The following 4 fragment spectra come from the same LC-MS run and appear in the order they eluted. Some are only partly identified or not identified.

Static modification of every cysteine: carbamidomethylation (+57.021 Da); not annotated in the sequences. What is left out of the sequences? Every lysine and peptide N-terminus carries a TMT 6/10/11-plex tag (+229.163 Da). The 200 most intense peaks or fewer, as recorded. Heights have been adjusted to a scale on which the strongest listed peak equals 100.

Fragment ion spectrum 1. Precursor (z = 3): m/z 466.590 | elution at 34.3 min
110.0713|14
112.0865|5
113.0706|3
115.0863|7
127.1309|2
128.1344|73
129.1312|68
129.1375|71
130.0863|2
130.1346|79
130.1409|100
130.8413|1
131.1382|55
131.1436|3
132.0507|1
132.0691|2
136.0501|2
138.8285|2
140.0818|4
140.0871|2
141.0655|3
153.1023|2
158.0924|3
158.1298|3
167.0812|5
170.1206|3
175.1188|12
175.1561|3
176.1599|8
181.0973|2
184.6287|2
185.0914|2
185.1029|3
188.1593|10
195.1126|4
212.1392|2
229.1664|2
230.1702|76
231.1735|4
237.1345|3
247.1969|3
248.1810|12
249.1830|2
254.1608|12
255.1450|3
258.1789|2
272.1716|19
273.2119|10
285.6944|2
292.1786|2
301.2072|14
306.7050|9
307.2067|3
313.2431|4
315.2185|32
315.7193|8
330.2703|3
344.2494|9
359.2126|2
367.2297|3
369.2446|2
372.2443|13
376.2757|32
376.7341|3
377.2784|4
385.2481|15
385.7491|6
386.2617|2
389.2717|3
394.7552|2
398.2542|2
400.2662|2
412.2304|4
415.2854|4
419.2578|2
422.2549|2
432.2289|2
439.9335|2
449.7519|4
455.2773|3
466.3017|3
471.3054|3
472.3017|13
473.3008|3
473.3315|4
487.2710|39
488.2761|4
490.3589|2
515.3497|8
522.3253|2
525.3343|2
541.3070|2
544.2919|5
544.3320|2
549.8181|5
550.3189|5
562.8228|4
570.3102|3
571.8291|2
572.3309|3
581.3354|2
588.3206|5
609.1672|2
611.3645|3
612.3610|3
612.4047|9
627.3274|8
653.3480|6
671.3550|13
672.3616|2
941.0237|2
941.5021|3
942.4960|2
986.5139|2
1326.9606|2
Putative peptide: AADTT(+79.97)PRK (0.95)
What each peak is:
| m/z | ion |
|---|---|
| 112.09 | Imm-R-17 |
| 127.13 | reporter |
| 128.13 | reporter |
| 129.13 | reporter |
| 129.14 | reporter |
| 130.13 | reporter |
| 130.14 | reporter |
| 131.14 | reporter |
| 131.14 | reporter |
| 230.17 | intact tag |
| 231.17 | intact tag isotope |
| 258.18 | y2-17^2+ |
| 273.21 | a1 |
| 301.21 | b1 |
| 306.71 | y3-17^2+ |
| 307.21 | y3-17^2+ isotope |
| 315.22 | y3^2+ |
| 315.72 | y3^2+ isotope |
| 344.25 | a2 |
| 372.24 | b2 |
| 376.28 | y1 |
| 377.28 | y1 isotope |
| 487.27 | b3 |
| 488.28 | b3 isotope |
| 515.35 | y2-17 |
| 570.31 | b4-18 |
| 588.32 | b4 |
| 612.40 | y3-17 |
| 671.36 | b5-98 |
| 672.36 | b5-98 isotope |

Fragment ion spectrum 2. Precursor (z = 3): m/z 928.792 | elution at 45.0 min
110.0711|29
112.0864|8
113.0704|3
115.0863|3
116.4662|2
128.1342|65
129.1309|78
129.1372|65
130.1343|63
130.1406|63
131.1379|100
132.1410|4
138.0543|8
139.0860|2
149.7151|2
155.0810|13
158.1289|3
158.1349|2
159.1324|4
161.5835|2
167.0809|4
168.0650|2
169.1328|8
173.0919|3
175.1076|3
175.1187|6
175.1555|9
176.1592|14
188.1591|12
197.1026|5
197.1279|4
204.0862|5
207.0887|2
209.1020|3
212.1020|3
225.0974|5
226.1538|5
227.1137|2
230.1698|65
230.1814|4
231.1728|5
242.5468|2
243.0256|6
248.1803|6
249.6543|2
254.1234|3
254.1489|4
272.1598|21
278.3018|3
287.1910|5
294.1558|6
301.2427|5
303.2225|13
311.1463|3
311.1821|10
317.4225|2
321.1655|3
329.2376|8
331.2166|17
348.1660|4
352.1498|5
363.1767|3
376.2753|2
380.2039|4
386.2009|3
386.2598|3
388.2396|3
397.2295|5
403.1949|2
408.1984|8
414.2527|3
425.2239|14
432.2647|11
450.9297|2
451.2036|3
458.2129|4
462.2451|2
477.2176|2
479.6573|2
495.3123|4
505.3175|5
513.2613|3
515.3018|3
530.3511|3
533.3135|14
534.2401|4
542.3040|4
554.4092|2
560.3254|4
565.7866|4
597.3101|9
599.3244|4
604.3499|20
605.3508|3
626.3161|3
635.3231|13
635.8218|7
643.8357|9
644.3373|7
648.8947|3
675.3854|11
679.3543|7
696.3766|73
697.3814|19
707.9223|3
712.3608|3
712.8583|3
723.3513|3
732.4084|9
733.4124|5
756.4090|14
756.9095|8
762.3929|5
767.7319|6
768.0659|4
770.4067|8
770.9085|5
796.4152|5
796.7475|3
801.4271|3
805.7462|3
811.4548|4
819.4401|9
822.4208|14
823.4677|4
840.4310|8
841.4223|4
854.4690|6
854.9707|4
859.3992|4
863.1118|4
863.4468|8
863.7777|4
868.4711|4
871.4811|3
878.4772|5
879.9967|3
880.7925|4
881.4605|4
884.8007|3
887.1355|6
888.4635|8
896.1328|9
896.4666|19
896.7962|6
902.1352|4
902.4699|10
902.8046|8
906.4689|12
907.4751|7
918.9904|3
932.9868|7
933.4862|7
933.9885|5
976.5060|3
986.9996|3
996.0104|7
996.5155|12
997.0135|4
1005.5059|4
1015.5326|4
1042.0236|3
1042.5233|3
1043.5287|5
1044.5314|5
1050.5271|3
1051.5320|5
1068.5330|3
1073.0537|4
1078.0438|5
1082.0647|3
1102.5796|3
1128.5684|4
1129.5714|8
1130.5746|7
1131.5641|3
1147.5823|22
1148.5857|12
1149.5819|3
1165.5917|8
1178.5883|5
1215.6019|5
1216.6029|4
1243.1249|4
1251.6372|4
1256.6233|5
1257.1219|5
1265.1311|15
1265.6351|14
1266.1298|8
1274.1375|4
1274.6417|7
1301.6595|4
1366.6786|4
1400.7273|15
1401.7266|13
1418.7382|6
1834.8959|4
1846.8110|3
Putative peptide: TTTAAGSSHSRPGVPVEGS(+79.97)PGRNPGV (0.99)
What each peak is:
| m/z | ion |
|---|---|
| 110.07 | Imm-H |
| 112.09 | Imm-R-17 |
| 128.13 | reporter |
| 129.13 | reporter |
| 129.14 | reporter |
| 130.13 | reporter |
| 130.14 | reporter |
| 131.14 | reporter |
| 132.14 | reporter isotope |
| 155.08 | PG internal |
| 169.13 | VP-28 internal |
| 173.09 | TA internal |
| 175.11 | y2 |
| 197.10 | SH-28 internal |
| 197.13 | VP internal |
| 207.09 | SH-18 internal |
| 212.10 | NP internal |
| 225.10 | SH internal |
| 230.17 | intact tag |
| 231.17 | intact tag isotope |
| 254.15 | y3-18 |
| 272.16 | y3 |
| 303.22 | a1 |
| 311.18 | RPG internal |
| 331.22 | b1 |
| 386.20 | y4 |
| 414.25 | b2-18 |
| 425.22 | PGRN internal |
| 432.26 | b2 |
| 505.32 | a3 |
| 513.26 | b9-18^2+ |
| 515.30 | b3-18 |
| 533.31 | b3 |
| 542.30 | y5 |
| 565.79 | b10^2+ |
| 599.32 | y6 |
| 604.35 | b4 |
| 605.35 | b4 isotope |
| 635.32 | b11-17^2+ |
| 635.82 | b11-17^2+ isotope |
| 643.84 | b11^2+ |
| 644.34 | b11^2+ isotope |
| 675.39 | b5 |
| 679.35 | y7-17 |
| 696.38 | y7 |
| 697.38 | y7 isotope |
| 712.36 | b13-17^2+ |
| 712.86 | b13-17^2+ isotope |
| 732.41 | b6 |
| 733.41 | b6 isotope |
| 770.41 | b14^2+ |
| 770.91 | b14^2+ isotope |
| 801.43 | b7-18 |
| 819.44 | b7 |
| 822.42 | y9-98 |
| 868.47 | b16^2+ |
| 878.48 | a8 |
| 888.46 | b8-18 |
| 896.13 | precursor-98^3+ |
| 896.47 | precursor-98^3+ isotope |
| 896.80 | precursor-98^3+ 2nd isotope |
| 906.47 | b8 |
| 907.48 | b8 isotope |
| 932.99 | b17^2+ |
| 933.49 | b17^2+ isotope |
| 933.99 | b17^2+ 2nd isotope |
| 996.01 | b19-98^2+ |
| 996.52 | b19-98^2+ isotope |
| 997.01 | b19-98^2+ 2nd isotope |
| 1015.53 | a9 |
| 1042.02 | y22-98^2+ |
| 1042.52 | y22-98^2+ isotope |
| 1043.53 | b9 |
| 1044.53 | b9 isotope |
| 1050.53 | y11-98 |
| 1073.05 | b21-98^2+ |
| 1147.58 | y12-98 |
| 1148.59 | y12-98 isotope |
| 1149.58 | y12-98 2nd isotope |
| 1178.59 | y25-98^2+ |
| 1366.68 | b12-17 |
| 1400.73 | y15-98 |
| 1401.73 | y15-98 isotope |

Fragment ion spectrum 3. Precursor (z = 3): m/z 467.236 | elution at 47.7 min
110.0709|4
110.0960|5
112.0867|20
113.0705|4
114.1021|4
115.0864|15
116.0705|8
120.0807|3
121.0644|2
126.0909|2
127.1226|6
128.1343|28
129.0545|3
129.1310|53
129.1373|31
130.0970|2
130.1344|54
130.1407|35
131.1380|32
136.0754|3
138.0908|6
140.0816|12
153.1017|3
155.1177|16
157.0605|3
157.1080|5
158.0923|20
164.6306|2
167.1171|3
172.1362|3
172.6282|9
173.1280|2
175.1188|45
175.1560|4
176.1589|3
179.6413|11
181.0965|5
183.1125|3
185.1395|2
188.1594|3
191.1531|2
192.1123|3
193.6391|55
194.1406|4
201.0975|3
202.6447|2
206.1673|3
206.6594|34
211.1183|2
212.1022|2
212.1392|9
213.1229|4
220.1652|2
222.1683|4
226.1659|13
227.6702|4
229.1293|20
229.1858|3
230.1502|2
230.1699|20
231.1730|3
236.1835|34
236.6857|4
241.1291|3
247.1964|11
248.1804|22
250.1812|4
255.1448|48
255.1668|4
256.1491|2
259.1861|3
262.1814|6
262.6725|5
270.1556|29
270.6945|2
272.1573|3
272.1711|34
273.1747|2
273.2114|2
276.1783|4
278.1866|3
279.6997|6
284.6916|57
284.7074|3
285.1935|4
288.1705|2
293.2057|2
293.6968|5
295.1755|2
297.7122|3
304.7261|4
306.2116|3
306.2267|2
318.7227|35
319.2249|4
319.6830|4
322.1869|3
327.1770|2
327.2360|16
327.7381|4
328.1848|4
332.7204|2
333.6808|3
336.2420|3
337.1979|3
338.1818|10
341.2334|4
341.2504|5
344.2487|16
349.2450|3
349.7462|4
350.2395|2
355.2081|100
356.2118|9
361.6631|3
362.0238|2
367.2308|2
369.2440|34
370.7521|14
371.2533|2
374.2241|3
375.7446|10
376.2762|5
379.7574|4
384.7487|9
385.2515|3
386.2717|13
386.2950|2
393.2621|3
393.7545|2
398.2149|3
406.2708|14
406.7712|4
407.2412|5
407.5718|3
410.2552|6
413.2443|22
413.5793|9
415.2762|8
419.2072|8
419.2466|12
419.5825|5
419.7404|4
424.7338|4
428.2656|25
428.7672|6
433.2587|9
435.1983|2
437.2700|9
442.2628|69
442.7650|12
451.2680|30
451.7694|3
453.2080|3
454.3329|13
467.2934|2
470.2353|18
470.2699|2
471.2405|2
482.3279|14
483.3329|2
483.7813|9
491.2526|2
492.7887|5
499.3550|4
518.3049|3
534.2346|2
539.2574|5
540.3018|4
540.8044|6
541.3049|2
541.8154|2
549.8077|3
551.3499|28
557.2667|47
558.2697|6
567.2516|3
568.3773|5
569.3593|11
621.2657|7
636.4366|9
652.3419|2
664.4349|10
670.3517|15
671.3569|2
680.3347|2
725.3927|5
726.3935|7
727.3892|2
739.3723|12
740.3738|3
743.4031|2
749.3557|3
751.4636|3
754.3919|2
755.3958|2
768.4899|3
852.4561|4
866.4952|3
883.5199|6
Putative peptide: RIS(+79.97)LSDM(+15.99)PR (0.98)
What each peak is:
| m/z | ion |
|---|---|
| 112.09 | Imm-R-17 |
| 127.12 | reporter |
| 128.13 | reporter |
| 129.13 | reporter |
| 129.14 | reporter |
| 130.13 | reporter |
| 130.14 | reporter |
| 131.14 | reporter |
| 157.11 | y1-18 |
| 158.09 | y1-17 |
| 175.12 | y1 |
| 193.64 | b1^2+ |
| 194.14 | b1^2+ isotope |
| 230.17 | intact tag |
| 231.17 | intact tag isotope |
| 250.18 | b2^2+ |
| 255.14 | y2-17 |
| 256.15 | y2-17 isotope |
| 272.17 | y2 |
| 273.17 | y2 isotope |
| 284.69 | b3-98^2+ |
| 285.19 | b3-98^2+ isotope |
| 333.68 | b3^2+ |
| 341.23 | b4-98^2+ |
| 355.21 | y3-64 |
| 356.21 | y3-64 isotope |
| 384.75 | b5-98^2+ |
| 385.25 | b5-98^2+ isotope |
| 386.27 | b1 |
| 419.21 | y3 |
| 424.73 | b5-18^2+ |
| 442.26 | b6-98^2+ |
| 442.77 | b6-98^2+ isotope |
| 470.24 | y4-64 |
| 471.24 | y4-64 isotope |
| 482.33 | b2-17 |
| 483.33 | b2-17 isotope |
| 491.25 | b6^2+ |
| 499.36 | b2 |
| 534.23 | y4 |
| 557.27 | y5-64 |
| 558.27 | y5-64 isotope |
| 568.38 | b3-98 |
| 621.27 | y5 |
| 670.35 | y6-64 |
| 671.36 | y6-64 isotope |
| 768.49 | b5-98 |
| 883.52 | b6-98 |

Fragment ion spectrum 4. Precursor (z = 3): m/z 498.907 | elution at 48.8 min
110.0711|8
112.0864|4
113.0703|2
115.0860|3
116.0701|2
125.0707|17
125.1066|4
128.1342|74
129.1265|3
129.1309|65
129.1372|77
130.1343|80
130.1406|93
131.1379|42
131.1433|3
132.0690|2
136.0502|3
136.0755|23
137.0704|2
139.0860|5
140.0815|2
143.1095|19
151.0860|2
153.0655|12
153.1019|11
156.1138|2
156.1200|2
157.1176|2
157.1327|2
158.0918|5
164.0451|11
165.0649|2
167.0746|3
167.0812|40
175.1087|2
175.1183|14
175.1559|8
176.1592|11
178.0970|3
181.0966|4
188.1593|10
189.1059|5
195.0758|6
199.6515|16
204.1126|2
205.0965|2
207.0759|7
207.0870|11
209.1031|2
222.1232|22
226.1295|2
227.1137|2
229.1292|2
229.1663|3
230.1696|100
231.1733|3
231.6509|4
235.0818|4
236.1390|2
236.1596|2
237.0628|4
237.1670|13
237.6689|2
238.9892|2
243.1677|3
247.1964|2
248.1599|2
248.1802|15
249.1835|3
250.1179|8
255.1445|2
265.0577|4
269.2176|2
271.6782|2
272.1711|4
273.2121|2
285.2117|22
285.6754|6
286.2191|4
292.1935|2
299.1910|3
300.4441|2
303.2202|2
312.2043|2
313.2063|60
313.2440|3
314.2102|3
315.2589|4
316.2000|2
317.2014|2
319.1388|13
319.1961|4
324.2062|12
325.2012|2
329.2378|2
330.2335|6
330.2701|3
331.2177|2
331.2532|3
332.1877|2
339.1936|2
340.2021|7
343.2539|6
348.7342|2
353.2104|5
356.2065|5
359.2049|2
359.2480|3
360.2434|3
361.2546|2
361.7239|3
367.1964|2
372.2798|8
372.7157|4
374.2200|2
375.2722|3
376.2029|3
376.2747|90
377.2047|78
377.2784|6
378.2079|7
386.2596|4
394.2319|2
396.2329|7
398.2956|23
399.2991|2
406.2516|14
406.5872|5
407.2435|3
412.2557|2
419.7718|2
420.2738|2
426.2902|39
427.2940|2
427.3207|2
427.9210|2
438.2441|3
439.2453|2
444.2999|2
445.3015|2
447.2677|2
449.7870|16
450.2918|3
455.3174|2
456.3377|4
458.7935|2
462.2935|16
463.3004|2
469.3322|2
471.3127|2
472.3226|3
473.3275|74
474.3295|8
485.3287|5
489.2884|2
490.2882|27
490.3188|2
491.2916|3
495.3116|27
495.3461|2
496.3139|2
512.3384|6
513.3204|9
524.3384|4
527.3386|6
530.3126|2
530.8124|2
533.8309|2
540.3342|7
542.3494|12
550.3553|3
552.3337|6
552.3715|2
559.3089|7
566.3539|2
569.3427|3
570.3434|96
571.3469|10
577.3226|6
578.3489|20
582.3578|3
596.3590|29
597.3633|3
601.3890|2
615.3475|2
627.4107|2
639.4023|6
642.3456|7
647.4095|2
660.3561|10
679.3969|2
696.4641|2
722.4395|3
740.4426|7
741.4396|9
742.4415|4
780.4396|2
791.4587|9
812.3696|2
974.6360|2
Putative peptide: M(+15.99)IST(+79.97)PS(+79.97)PK (0.80); else M(+15.99)IS(+79.97)TPS(+79.97)PK (0.15)
Too few site-determining ions to place the modification firmly.
What each peak is for the leading candidate:
| m/z | ion |
|---|---|
| 128.13 | reporter |
| 129.13 | reporter |
| 129.13 | reporter |
| 129.14 | reporter |
| 130.13 | reporter |
| 130.14 | reporter |
| 131.14 | reporter |
| 131.14 | reporter |
| 230.17 | intact tag |
| 231.17 | intact tag isotope |
| 237.17 | y2^2+ |
| 237.67 | y2^2+ isotope |
| 271.68 | y3-98^2+ |
| 359.25 | y1-17 |
| 376.27 | y1 |
| 377.20 | b1 |
| 377.28 | y1 isotope |
| 378.21 | b1 isotope |
| 426.29 | b2-64 |
| 427.29 | b2-64 isotope |
| 455.32 | y2-18 |
| 462.29 | a2 |
| 463.30 | a2 isotope |
| 473.33 | y2 |
| 474.33 | y2 isotope |
| 490.29 | b2 |
| 491.29 | b2 isotope |
| 513.32 | b3-64 |
| 542.35 | y3-98 |
| 559.31 | b3-18 |
| 577.32 | b3 |
| 639.40 | y4-98 |
| 660.36 | b4-98 |

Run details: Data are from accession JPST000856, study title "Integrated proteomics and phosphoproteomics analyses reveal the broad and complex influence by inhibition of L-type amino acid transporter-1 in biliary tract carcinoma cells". Sample: Homo sapiens. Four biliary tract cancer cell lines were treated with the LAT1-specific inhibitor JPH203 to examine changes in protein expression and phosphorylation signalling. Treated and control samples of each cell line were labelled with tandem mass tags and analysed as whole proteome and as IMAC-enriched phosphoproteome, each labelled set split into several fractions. Cells treated with JPH203 for 1 day; proteins digested, TMT-labelled, phosphopeptides enriched by immobilized metal affinity chromatography (IMAC) or whole proteome analysed; fractionated; LC-MS/MS on Q Exactive with MS2-based TMT quantitation. The peptides result from digestion with trypsin. Measurements were performed with Q Exactive as the instrument.